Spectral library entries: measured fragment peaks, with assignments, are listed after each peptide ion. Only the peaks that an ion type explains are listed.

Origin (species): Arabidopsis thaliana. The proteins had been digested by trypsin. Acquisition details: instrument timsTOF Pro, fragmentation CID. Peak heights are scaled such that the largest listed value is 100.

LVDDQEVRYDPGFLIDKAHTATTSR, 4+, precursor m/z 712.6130
[535.292, 2] = y5,
[600.823, 2] = y11(2+),
[636.333, 6] = y6,
[773.402, 10] = y7,
[972.535, 5] = y9,
[1087.566, 4] = y10,
[1233.584, 2] = b10,
[1460.795, 4] = y13,
[1534.750, 2] = b13,
[1597.865, 2] = y15-17,
[1614.879, 25] = y15,
[2405.254, 6] = y21,
[2520.286, 15] = y22,
[2635.313, 100] = y23,
[2716.379, 4] = y24-18,
[2734.383, 33] = y24,
[2847.475, 11] = precursor
Probability correct: 0.99

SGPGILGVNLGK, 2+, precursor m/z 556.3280
[268.170, 18] = int(PGI),
[299.138, 25] = b4,
[384.229, 8] = int(LGVN),
[431.268, 15] = y4,
[475.785, 8] = y10-17(2+),
[484.311, 49] = y10(2+),
[530.330, 6] = y5,
[547.823, 11] = precursor-17(2+),
[570.338, 14] = y6-17,
[587.362, 44] = y6,
[700.448, 100] = y7,
[813.521, 7] = y8,
[870.539, 27] = y9
Probability correct: 0.99